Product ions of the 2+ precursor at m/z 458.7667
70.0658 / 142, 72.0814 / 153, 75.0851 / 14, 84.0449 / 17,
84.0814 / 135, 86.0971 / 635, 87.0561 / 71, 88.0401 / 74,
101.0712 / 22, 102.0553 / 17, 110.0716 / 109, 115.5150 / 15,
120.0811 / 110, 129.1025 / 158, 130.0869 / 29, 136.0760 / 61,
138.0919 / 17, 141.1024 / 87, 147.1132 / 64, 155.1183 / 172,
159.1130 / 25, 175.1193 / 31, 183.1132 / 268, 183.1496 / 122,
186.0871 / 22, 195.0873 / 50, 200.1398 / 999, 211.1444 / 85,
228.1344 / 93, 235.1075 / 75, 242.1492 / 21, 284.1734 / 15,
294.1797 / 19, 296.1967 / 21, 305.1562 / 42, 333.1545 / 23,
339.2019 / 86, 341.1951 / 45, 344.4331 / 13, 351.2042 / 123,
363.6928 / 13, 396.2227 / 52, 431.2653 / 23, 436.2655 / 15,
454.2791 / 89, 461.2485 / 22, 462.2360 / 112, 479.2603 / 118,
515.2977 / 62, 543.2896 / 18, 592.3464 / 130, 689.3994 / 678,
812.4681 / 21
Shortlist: {"NLPLQGFK": 0.99}
Intensity explained: 73%
Bond coverage: 6 of 7
Neutral mass: 915.519 Da
Stretches of unproven order: N1-L2
Interpreted peaks:
- 70.0658: Imm-P
- 84.0449: Imm-Q-NH3
- 84.0814: Imm-K-NH3
- 86.0971: Imm-L/I
- 87.0561: a1
- 101.0712: Imm-Q
- 120.0811: Imm-F
- 129.1025: y1-H2O
- 130.0869: y1-NH3
- 147.1132: y1
- 183.1496: int(LP-CO)
- 186.0871: int(QG)
- 200.1398: a2
- 211.1444: int(LP)
- 228.1344: b2
- 242.1492: int(LQ)
- 294.1797: y2
- 333.1545: int(QGF)
- 339.2019: int(PLQ)
- 351.2042: y3
- 396.2227: int(PLQG)
- 461.2485: y4-H2O
- 462.2360: y4-NH3
- 479.2603: y4
- 543.2896: int(PLQGF)
- 592.3464: y5
- 689.3994: y6

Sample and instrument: Origin (species): Verticillium dahliae JR2. Mycelium grown 72 h in potato dextrose medium; lysate GFP-Trap pull-down, glycine elution, chloroform-methanol precipitation, RapiGest, trypsin digestion, StageTip cleanup; nanoLC on PepMap C18 50 cm column, Q Exactive HF, HCD, label-free quantification. Sample conditions: strain: JR2; material: mycelium; medium: potato dextrose medium; time: 72 h growth; extract: GFP-Trap affinity pull-down. The protease here was trypsin. Run on Q Exactive HF. Fragment m/z values are singly charged equivalents where a charge could be assigned, and as recorded otherwise.